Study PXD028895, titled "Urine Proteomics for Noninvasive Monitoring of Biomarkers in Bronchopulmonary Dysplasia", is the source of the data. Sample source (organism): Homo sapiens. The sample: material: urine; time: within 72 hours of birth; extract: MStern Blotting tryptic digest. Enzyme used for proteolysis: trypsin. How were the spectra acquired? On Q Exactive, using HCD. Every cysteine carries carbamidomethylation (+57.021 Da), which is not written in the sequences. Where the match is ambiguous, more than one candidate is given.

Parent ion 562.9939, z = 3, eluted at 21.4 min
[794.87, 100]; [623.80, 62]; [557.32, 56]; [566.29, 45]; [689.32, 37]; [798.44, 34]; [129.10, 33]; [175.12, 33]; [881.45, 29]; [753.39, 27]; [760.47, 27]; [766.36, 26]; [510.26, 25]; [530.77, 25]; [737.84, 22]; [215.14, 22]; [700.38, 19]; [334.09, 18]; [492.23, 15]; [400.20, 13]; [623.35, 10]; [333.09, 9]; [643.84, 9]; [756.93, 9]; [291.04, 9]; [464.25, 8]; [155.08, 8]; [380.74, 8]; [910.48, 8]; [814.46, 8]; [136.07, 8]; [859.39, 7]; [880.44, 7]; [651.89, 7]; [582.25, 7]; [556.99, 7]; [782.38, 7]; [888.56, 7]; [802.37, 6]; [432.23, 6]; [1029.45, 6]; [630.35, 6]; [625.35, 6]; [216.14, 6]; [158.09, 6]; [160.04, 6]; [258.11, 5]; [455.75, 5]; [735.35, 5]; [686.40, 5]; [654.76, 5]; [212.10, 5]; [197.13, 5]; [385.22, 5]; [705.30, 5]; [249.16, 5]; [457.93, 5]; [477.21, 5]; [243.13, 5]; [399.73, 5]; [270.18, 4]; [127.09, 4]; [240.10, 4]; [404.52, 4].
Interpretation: RLDREEKPVYILR, 0.99
Modifications: none | Chemical formula: C75H127N23O21 | Matched intensity: 26% | Bond coverage: 6 of 12 | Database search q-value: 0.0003 | Observed mass: 1685.960 Da
Peak assignments:
- 127.09: b2-NH3^2
- 136.07: Y immonium
- 158.09: y1-NH3
- 175.12: y1
- 380.74: y6^2
- 385.22: b3
- 400.20: b6^2
- 455.75: b7-NH3^2
- 464.25: b7^2
- 556.99: p-H2O^3
- 557.32: p-NH3^3
- 643.84: b10^2
- 651.89: y10^2
- 700.38: b11^2
- 756.93: b12^2
- 760.47: y6
- 782.38: b6-NH3
- 888.56: y7
- 910.48: b7-NH3